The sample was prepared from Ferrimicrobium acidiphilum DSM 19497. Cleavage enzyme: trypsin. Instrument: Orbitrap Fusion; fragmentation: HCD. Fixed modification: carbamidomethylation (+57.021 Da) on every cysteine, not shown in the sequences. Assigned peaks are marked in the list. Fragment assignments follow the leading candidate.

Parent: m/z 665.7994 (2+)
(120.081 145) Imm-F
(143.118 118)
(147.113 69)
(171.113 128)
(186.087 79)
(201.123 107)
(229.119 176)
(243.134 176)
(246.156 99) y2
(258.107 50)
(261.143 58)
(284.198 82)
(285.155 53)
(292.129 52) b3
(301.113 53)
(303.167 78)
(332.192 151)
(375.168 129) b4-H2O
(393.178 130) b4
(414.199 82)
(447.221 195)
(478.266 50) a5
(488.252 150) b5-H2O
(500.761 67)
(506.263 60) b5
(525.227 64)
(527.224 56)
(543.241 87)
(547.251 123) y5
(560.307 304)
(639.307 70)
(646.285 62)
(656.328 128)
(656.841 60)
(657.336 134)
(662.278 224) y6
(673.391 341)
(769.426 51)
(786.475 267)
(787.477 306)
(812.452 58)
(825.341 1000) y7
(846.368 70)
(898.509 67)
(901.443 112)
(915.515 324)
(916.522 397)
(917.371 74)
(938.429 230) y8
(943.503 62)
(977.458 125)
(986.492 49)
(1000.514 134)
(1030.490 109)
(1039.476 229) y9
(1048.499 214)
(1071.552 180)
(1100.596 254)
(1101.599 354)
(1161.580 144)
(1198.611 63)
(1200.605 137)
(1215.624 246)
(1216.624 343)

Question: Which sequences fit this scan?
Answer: SGFTIYDADDAR
Est. probability: 99%
Runners-up: nothing close
Another precursor seems to contribute: IDGQELILDGQK/2 at m/z 664.86, with 147.113 [y1], 229.119 [b2], 332.192 [y3], 414.199 [b4], 447.221 [y4], 543.241 [b5], 560.307 [y5], 656.328 [b6], 673.391 [y6], 786.475 [y7], 915.515 [y8], 1100.596 [y10], 1215.624 [y11]